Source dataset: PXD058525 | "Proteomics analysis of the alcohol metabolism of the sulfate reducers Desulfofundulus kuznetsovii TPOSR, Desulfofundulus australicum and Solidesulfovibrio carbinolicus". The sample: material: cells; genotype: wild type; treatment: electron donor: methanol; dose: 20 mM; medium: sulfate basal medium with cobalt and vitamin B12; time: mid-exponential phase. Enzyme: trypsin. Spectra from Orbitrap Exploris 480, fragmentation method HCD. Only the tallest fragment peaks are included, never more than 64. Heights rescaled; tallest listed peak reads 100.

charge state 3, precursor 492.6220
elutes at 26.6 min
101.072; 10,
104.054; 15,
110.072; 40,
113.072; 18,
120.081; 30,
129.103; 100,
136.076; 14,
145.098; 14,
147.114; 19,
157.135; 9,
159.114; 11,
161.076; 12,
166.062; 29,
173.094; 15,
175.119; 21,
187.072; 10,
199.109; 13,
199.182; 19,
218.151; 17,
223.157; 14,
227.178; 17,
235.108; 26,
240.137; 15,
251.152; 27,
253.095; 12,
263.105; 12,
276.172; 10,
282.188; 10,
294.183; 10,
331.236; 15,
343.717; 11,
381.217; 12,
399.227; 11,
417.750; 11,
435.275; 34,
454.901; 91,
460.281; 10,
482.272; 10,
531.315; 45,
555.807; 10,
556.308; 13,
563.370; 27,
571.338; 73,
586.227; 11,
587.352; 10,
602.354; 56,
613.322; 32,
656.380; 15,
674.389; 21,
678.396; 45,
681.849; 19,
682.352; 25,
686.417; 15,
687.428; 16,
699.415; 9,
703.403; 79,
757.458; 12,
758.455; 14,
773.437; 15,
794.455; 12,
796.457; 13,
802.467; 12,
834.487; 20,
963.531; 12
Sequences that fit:
1. FKPTLSVTAAELAK [secure, 99%]
Chemical formula: C68H114N16O20 | Calculated monoisotopic mass: 1474.8395 Da | Error: +3.1 ppm | Intensity explained: 32% | Bond coverage: 10 of 13 | Protein: Adenylyl-sulfate reductase subunit alpha (aprA, A0A4P6HRV0) | Residues: 496-509 | Precursor neutral mass: 1474.844 Da | Order taken from the database: F1-K2, P3-L5
Explained peaks: 120.08 [imm(F)], 129.10 [y1-H2O], 147.11 [y1], 218.15 [y2], 276.17 [b2], 294.18 [b5^2], 331.24 [y3], 399.23 [int. PTLS], 460.28 [y4], 531.32 [y5], 602.35 [y6], 656.38 [b6-H2O], 674.39 [b6], 703.40 [y7], 802.47 [y8]